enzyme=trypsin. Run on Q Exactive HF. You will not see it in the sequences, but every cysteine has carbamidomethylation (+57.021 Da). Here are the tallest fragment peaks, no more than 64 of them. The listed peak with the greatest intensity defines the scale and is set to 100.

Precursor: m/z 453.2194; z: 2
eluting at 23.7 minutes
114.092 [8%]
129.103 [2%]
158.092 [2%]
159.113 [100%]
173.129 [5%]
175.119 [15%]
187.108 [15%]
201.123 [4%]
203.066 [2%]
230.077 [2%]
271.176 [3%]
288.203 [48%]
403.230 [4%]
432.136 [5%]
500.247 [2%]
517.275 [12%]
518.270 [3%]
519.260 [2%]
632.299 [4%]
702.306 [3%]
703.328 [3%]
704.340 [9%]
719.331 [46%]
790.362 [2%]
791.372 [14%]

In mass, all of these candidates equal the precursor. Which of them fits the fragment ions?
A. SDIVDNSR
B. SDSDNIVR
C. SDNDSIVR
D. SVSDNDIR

The answer is D, SVSDNDIR. How many b and y ions does each candidate match? 2 for A, 2 for B, 3 for C and 7 for D.

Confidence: 0.99
Assigned peaks: 158.092 = y1-NH3, 159.113 = a2, 175.119 = y1, 187.108 = b2, 203.066 = internal SD, 230.077 = internal DN, 271.176 = y2-NH3, 288.203 = y2, 403.230 = y3, 432.136 = internal SDND, 500.247 = y4-NH3, 517.275 = y4, 632.299 = y5, 702.306 = y6-NH3, 719.331 = y6